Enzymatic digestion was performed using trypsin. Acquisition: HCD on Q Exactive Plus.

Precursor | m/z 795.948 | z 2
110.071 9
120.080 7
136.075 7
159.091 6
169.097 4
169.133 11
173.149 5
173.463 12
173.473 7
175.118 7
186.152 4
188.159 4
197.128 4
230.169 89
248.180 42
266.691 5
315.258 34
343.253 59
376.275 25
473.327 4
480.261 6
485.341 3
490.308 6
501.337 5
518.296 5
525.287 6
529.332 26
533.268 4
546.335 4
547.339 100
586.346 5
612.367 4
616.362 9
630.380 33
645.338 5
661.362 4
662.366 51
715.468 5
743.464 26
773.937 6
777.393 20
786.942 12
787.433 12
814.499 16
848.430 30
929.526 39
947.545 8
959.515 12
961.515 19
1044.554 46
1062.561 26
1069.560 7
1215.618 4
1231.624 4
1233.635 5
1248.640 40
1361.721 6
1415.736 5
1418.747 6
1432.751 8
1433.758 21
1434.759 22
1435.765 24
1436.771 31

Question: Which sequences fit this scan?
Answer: (+229.16)-IWTLADN(+0.98)GNK(+229.16), probability 99%

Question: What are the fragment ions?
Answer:
Imm-W: 159.09
intact tag: 230.17
a(1): 315.26
b(1): 343.25
y(1): 376.28
a(2): 501.34
b(2): 529.33
y(3): 547.34
b(3)-H2O: 612.37
b(3): 630.38
y(4)-NH3: 645.34
y(4): 662.37
a(4): 715.47
b(4): 743.46
y(5): 777.39
parent-H2O(2+): 786.94
parent-NH3(2+): 787.43
b(5): 814.50
y(6): 848.43
b(6): 929.53
y(7): 961.52
b(7): 1044.55
y(8): 1062.56
b(9): 1215.62
y(9): 1248.64

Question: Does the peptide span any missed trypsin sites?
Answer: No missed sites.

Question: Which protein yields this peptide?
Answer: Actin cytoskeleton-regulatory complex protein PAN1 (CTHT_0023240, G0S4R3, Chaetomium thermophilum), residues 477 to 486.

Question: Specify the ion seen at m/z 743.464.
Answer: That's b(4) at m/z 743.464, in other words the first 4 residues (IWTL), charge 1+.